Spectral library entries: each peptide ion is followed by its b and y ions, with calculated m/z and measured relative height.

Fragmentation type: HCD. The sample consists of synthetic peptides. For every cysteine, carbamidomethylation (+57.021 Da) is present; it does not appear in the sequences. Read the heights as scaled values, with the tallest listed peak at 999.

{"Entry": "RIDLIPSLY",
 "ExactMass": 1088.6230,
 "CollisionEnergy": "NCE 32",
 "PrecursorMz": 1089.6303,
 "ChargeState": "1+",
 "peaks": [[270.192,59,"b(2)"],[295.165,40,"y(2)"],[385.219,999,"b(3)"],[479.250,261,"y(4)"],[498.303,370,"b(4)"],[611.388,477,"b(5)"],[795.472,82,"b(7)"],[908.556,203,"b(8)"]]}

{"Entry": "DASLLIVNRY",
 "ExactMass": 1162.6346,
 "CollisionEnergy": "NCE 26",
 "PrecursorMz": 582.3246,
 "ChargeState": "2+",
 "peaks": [[182.081,80,"y(1)"],[187.071,97,"b(2)"],[274.103,244,"b(3)"],[338.182,27,"y(2)"],[387.187,277,"b(4)"],[389.235,25,"y(6)^2"],[445.777,15,"y(7)^2"],[452.225,212,"y(3)"],[489.293,7,"y(8)^2"],[491.788,14,"b(9)^2"],[500.271,313,"b(5)"],[551.294,625,"y(4)"],[613.356,97,"b(6)"],[664.378,999,"y(5)"],[712.424,17,"b(7)"],[777.462,766,"y(6)"],[890.546,139,"y(7)"],[977.578,120,"y(8)"],[982.568,35,"b(9)"]]}

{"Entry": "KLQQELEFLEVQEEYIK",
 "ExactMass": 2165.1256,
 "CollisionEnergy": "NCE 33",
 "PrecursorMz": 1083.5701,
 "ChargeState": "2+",
 "peaks": [[147.113,605,"y(1)"],[242.186,414,"b(2)"],[260.197,813,"y(2)"],[370.245,531,"b(3)"],[423.260,877,"y(3)"],[552.303,433,"y(4)"],[627.346,361,"b(5)"],[629.838,422,"b(10)^2"],[679.372,143,"b(11)^2"],[681.345,402,"y(5)"],[740.430,389,"b(6)"],[807.922,338,"b(13)^2"],[809.404,608,"y(6)"],[869.473,613,"b(7)"],[908.472,567,"y(7)"],[953.975,320,"b(15)^2"],[1016.541,893,"b(8)"],[1019.523,112,"y(16)^2"],[1037.515,697,"y(8)"],[1129.625,768,"b(9)"],[1150.599,486,"y(9)"],[1258.668,999,"b(10)"],[1297.667,521,"y(10)"],[1357.736,845,"b(11)"],[1426.710,433,"y(11)"],[1485.795,126,"b(12)"],[1539.794,194,"y(12)"]]}

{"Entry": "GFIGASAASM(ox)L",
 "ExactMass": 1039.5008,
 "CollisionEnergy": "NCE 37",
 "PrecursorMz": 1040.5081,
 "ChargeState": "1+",
 "peaks": [[205.097,516,"b(2)"],[279.137,999,"y(2)"],[318.181,413,"b(3)"],[366.169,634,"y(3)"],[375.203,257,"b(4)"],[437.206,97,"y(4)"],[446.240,127,"b(5)"],[533.272,171,"b(6)"],[604.309,121,"b(7)"]]}

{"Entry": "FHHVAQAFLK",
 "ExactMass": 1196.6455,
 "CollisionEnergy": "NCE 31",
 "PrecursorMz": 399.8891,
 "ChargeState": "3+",
 "peaks": [[147.113,416,"y(1)"],[204.136,12,"y(3)^2"],[211.600,43,"b(3)^2"],[260.197,294,"y(2)"],[261.135,76,"b(4)^2"],[285.135,319,"b(2)"],[296.653,75,"b(5)^2"],[360.682,204,"b(6)^2"],[396.201,162,"b(7)^2"],[407.265,183,"y(3)"],[422.194,999,"b(3)"],[457.266,81,"y(8)^2"],[478.302,256,"y(4)"],[521.262,184,"b(4)"],[525.796,92,"y(9)^2"],[592.299,154,"b(5)"],[606.361,143,"y(5)"],[677.398,176,"y(6)"],[720.358,71,"b(6)"],[776.466,78,"y(7)"],[791.395,194,"b(7)"],[913.525,16,"y(8)"],[938.463,22,"b(8)"]]}

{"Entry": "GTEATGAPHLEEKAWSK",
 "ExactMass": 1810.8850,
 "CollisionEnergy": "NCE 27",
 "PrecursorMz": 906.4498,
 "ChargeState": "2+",
 "peaks": [[147.113,84,"y(1)"],[159.076,52,"b(2)"],[234.145,203,"y(2)"],[288.119,107,"b(3)"],[359.156,87,"b(4)"],[420.224,208,"y(3)"],[460.204,67,"b(5)"],[491.261,82,"y(4)"],[517.225,82,"b(6)"],[588.262,160,"b(7)"],[612.822,145,"y(10)^2"],[619.356,63,"y(5)"],[676.852,67,"y(12)^2"],[727.375,222,"y(13)^2"],[748.399,74,"y(6)"],[762.894,166,"y(14)^2"],[789.881,57,"b(15)^2"],[827.415,110,"y(15)^2"],[833.397,61,"b(16)^2"],[877.441,59,"y(7)"],[935.458,71,"b(10)"],[990.525,117,"y(8)"],[1193.543,57,"b(12)"],[1224.637,999,"y(10)"],[1295.674,64,"y(11)"],[1352.696,180,"y(12)"],[1392.675,80,"b(14)"],[1453.743,85,"y(13)"],[1578.755,105,"b(15)"]]}

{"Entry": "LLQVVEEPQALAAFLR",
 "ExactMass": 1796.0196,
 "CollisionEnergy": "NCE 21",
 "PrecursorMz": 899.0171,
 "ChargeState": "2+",
 "peaks": [[175.119,66,"y(1)"],[227.175,80,"b(2)"],[288.203,83,"y(2)"],[355.234,578,"b(3)"],[435.271,123,"y(3)"],[454.302,553,"b(4)"],[493.793,11,"y(9)^2"],[506.309,138,"y(4)"],[553.371,519,"b(5)"],[577.346,161,"y(5)"],[672.370,7,"y(12)^2"],[682.413,286,"b(6)"],[690.430,73,"y(6)"],[721.904,17,"y(13)^2"],[761.467,44,"y(7)"],[785.933,306,"y(14)^2"],[811.456,505,"b(7)"],[842.475,23,"y(15)^2"],[889.525,24,"y(8)"],[908.509,9,"b(8)"],[986.578,999,"y(9)"],[1036.567,16,"b(9)"],[1107.604,31,"b(10)"],[1115.621,333,"y(10)"],[1220.688,46,"b(11)"],[1244.663,600,"y(11)"],[1291.726,39,"b(12)"],[1343.732,373,"y(12)"],[1362.763,27,"b(13)"],[1442.800,153,"y(13)"],[1509.831,18,"b(14)"],[1570.859,9,"y(14)"],[1622.915,12,"b(15)"]]}

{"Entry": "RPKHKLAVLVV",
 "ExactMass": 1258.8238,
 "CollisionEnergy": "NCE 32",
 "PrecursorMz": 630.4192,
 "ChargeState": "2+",
 "peaks": [[118.086,13,"y(1)"],[217.155,78,"y(2)"],[254.161,47,"b(2)"],[380.751,33,"b(6)^2"],[382.256,31,"b(3)"],[416.269,119,"b(7)^2"],[465.803,483,"b(8)^2"],[519.315,45,"b(4)"],[522.345,999,"b(9)^2"],[571.880,923,"b(10)^2"],[647.410,37,"b(5)"],[760.494,48,"b(6)"],[831.531,80,"b(7)"],[930.600,142,"b(8)"],[1043.684,65,"b(9)"]]}

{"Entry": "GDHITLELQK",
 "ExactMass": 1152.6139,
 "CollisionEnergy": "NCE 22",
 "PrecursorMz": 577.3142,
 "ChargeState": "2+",
 "peaks": [[147.113,193,"y(1)"],[173.056,8,"b(2)"],[275.171,94,"y(2)"],[310.115,621,"b(3)"],[383.690,10,"b(7)^2"],[388.255,152,"y(3)"],[423.199,463,"b(4)"],[440.232,46,"b(8)^2"],[491.290,999,"y(8)^2"],[504.261,25,"b(9)^2"],[517.298,113,"y(4)"],[524.246,110,"b(5)"],[548.803,71,"y(9)^2"],[630.382,126,"y(5)"],[637.330,77,"b(6)"],[731.430,602,"y(6)"],[766.373,138,"b(7)"],[844.514,252,"y(7)"],[879.457,91,"b(8)"],[981.573,8,"y(8)"],[1007.516,88,"b(9)"]]}

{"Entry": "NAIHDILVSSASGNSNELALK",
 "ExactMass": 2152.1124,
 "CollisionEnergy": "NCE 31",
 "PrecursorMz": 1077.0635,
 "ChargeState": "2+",
 "peaks": [[147.113,152,"y(1)"],[186.087,275,"b(2)"],[260.197,233,"y(2)"],[299.171,267,"b(3)"],[331.234,260,"y(3)"],[436.230,327,"b(4)"],[444.318,215,"y(4)"],[551.257,964,"b(5)"],[573.361,51,"y(5)"],[664.341,999,"b(6)"],[687.404,89,"y(6)"],[733.865,37,"b(15)^2"],[774.436,100,"y(7)"],[777.425,764,"b(7)"],[855.408,137,"b(17)^2"],[859.452,79,"y(17)^2"],[876.494,552,"b(8)"],[888.479,49,"y(8)"],[927.981,301,"y(18)^2"],[945.500,293,"y(9)"],[963.526,133,"b(9)"],[984.523,35,"y(19)^2"],[1032.532,316,"y(10)"],[1103.569,329,"y(11)"],[1121.595,43,"b(11)"],[1190.601,333,"y(12)"],[1208.627,63,"b(12)"],[1277.633,918,"y(13)"],[1376.702,465,"y(14)"],[1379.691,51,"b(14)"],[1466.723,50,"b(15)"],[1489.786,476,"y(15)"],[1580.766,46,"b(16)"],[1602.870,202,"y(16)"],[1717.897,199,"y(17)"],[1854.956,127,"y(18)"]]}

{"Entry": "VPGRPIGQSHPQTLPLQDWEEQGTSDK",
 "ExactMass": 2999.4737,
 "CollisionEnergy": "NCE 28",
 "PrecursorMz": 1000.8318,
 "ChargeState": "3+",
 "peaks": [[147.113,106,"y(1)"],[262.140,50,"y(2)"],[349.172,98,"y(3)"],[410.251,164,"b(4)"],[507.241,114,"y(5)"],[515.283,272,"b(10)^2"],[627.839,282,"b(12)^2"],[635.299,105,"y(6)"],[678.363,301,"b(13)^2"],[734.905,681,"b(14)^2"],[764.342,156,"y(7)"],[805.468,58,"b(8)"],[839.973,78,"b(16)^2"],[892.500,98,"b(9)"],[893.385,146,"y(8)"],[904.002,111,"b(17)^2"],[961.516,230,"b(18)^2"],[986.468,351,"y(17)^2"],[1029.559,999,"b(10)"],[1079.464,157,"y(9)"],[1119.077,84,"b(20)^2"],[1183.598,68,"b(21)^2"],[1194.491,166,"y(10)"],[1322.550,83,"y(11)"],[1326.662,81,"b(24)^2"],[1435.634,66,"y(12)"],[1468.802,51,"b(14)"],[1532.686,748,"y(13)"],[1645.770,52,"y(14)"]]}

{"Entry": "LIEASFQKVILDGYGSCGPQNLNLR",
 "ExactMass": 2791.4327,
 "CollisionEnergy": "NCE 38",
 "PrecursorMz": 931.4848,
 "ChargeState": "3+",
 "peaks": [[175.119,520,"y(1)"],[227.175,742,"b(2)"],[288.203,275,"y(2)"],[356.218,289,"b(3)"],[402.246,641,"y(3)"],[427.255,114,"b(4)"],[427.746,190,"y(7)^2"],[456.257,27,"y(8)^2"],[514.287,60,"b(5)"],[515.330,403,"y(4)"],[536.272,59,"y(9)^2"],[629.373,509,"y(5)"],[661.356,158,"b(6)"],[757.432,185,"y(6)"],[789.414,101,"b(7)"],[854.484,701,"y(7)"],[911.506,999,"y(8)"],[917.509,80,"b(8)"],[1016.578,291,"b(9)"],[1071.536,435,"y(9)"],[1129.662,120,"b(10)"],[1158.568,241,"y(10)"],[1215.590,566,"y(11)"],[1378.653,88,"y(12)"],[1435.675,300,"y(13)"],[1550.702,169,"y(14)"],[1663.786,123,"y(15)"],[1776.870,70,"y(16)"]]}